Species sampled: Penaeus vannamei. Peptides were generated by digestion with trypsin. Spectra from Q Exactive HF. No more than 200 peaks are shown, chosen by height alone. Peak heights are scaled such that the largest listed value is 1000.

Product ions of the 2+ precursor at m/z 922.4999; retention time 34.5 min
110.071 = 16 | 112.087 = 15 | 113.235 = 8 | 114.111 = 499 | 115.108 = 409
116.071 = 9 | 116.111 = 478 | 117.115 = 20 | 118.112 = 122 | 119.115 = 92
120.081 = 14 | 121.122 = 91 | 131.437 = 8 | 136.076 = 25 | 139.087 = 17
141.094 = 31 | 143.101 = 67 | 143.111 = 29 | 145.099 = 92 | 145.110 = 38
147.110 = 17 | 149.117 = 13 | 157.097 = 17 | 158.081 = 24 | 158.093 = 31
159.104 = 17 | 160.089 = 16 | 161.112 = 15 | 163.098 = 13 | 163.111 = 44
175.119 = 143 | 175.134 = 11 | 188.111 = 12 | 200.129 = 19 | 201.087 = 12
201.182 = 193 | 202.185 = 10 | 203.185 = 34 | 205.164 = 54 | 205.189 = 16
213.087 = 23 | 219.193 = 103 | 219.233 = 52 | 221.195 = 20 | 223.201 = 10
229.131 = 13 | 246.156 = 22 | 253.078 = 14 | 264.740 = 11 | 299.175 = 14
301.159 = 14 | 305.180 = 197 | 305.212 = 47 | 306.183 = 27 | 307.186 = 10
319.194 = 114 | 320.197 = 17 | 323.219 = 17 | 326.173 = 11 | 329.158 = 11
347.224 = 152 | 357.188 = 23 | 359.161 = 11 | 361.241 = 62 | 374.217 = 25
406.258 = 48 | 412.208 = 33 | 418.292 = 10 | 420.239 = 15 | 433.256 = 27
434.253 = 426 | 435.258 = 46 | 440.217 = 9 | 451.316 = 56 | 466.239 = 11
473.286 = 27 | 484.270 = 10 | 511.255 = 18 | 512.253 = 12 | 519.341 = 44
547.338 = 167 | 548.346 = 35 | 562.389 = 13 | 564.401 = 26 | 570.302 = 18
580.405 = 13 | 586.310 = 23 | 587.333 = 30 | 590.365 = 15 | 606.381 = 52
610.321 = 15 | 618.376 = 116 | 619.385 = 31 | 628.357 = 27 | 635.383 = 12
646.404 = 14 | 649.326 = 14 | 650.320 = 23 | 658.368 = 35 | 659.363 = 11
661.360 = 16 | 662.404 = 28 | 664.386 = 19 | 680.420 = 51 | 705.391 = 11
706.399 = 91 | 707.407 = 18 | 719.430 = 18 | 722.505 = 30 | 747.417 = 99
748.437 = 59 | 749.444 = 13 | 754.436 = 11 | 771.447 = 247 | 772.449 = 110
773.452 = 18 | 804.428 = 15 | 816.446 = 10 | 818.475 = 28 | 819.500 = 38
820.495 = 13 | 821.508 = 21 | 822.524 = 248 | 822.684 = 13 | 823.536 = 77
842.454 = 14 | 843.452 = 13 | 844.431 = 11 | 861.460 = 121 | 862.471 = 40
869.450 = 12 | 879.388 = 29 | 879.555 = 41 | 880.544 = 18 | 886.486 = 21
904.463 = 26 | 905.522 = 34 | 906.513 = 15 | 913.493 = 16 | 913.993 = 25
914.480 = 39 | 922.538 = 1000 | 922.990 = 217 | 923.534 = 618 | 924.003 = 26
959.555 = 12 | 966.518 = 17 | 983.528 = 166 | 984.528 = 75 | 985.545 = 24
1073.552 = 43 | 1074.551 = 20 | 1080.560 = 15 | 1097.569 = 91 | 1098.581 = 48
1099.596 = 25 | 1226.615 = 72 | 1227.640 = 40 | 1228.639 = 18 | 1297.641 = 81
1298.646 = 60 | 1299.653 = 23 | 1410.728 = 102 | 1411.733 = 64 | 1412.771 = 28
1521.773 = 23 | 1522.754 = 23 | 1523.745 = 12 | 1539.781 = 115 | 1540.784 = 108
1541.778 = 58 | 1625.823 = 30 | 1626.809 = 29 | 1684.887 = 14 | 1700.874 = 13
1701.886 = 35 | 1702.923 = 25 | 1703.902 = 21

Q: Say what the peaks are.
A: 114.111 -> reporter | 116.111 -> reporter | 434.253 -> b1+ | 115.108 -> reporter | 771.447 -> y7+ | 547.338 -> b2+ | 983.528 -> y9+ | 175.119 -> y1+ | 118.112 -> reporter | 861.460 -> b5+ | 618.376 -> b3+ | 772.449 -> y7+ isotope | 1410.728 -> y13+ | 747.417 -> b4+ | 119.115 -> reporter | 121.122 -> reporter | 1097.569 -> y10+ | 1297.641 -> y12+ | 984.528 -> y9+ isotope | 1226.615 -> y11+ | 1411.733 -> y13+ isotope | 1298.646 -> y12+ isotope | 1098.581 -> y10+ isotope | 406.258 -> a1+ | 305.212 -> whole tag | 435.258 -> b1+ isotope | 519.341 -> a2+ | 1073.552 -> b7+ | 862.471 -> b5+ isotope | 548.346 -> b2+ isotope | 658.368 -> y6+ | 158.093 -> y1-NH3+ | 619.385 -> b3+ isotope | 587.333 -> y5+ | 473.286 -> y4+ | 913.993 -> prec-NH3++ | 374.217 -> y3+ | 213.087 -> internal-PD | 357.188 -> y3-NH3+ | 1299.653 -> y12+ 2nd isotope | 246.156 -> y2+ | 886.486 -> y8+ | 1074.551 -> b7+ isotope | 117.115 -> reporter | 511.255 -> internal-PDLAN | 570.302 -> y5-NH3+ | 773.452 -> y7+ 2nd isotope | 966.518 -> y9-NH3+ | 913.493 -> prec-H2O++ | 112.087 -> Imm-R-NH3 | 610.321 -> internal-PDLANV | 1080.560 -> y10-NH3+ | 649.326 -> y12++ | 229.131 -> y2-NH3+ | 201.087 -> internal-AE | 869.450 -> y8-NH3+ | 754.436 -> y7-NH3+ | 326.173 -> internal-PDL | 844.431 -> b5-NH3+ | 440.217 -> internal-NPDL

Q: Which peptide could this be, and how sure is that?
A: [+304.2054]-ELAENPDLANVQAR [99%]